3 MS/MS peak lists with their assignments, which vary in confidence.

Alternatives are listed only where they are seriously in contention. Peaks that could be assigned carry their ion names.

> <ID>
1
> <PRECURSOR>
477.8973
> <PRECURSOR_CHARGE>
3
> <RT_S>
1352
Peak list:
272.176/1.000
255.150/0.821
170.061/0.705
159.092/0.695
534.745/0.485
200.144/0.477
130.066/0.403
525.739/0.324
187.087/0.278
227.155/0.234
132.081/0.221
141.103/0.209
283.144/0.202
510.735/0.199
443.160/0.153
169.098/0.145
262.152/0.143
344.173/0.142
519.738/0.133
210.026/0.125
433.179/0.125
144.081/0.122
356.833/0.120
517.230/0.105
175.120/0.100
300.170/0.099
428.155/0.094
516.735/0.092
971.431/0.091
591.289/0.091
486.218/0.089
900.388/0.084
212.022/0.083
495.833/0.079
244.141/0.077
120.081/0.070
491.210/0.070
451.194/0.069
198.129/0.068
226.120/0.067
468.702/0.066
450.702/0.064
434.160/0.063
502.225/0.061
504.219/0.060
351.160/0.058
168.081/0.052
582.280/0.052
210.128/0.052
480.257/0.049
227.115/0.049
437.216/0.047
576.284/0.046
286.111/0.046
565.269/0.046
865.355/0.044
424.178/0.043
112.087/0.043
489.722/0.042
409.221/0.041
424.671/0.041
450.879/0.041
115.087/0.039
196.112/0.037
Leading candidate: unidentified

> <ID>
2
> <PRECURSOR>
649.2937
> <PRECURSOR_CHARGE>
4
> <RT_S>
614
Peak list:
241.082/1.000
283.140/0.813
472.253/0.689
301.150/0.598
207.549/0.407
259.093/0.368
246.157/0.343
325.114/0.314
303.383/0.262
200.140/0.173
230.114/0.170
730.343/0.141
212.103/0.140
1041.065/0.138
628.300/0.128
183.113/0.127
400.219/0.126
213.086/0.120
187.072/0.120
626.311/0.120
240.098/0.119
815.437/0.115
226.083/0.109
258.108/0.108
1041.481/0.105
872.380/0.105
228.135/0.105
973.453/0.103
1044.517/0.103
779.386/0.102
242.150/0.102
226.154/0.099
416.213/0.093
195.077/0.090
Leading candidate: no confident match

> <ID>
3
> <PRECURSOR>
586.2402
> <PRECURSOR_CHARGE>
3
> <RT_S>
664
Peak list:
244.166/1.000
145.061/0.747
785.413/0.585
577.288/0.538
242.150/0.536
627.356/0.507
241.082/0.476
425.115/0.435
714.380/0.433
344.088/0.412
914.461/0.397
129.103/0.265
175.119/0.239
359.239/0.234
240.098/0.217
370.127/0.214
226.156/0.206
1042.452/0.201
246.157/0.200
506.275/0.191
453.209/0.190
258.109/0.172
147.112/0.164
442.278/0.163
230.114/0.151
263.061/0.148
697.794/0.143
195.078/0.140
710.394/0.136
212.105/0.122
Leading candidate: no confident match

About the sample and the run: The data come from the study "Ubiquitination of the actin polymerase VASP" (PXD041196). Taxonomy: Homo sapiens. The study maps ubiquitination sites on the actin polymerase VASP. Myc-tagged human VASP was expressed in HEK293 cells treated with the proteasome inhibitor MG-132, immunoprecipitated, gel-purified and digested with ArgC or trypsin to identify ubiquitinated lysines. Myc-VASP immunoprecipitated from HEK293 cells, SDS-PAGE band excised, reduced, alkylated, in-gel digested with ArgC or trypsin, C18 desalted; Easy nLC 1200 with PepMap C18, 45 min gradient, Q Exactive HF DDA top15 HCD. Conditions of this sample: strain: HEK293; material: immunoprecipitated Myc-VASP gel band; genotype: overexpression of Myc-tagged human VASP; treatment: MG-132; dose: 10 µM; time: 1 h; extract: Myc immunoprecipitation. Digestion: trypsin. Which instrument and fragmentation? Q Exactive HF and HCD.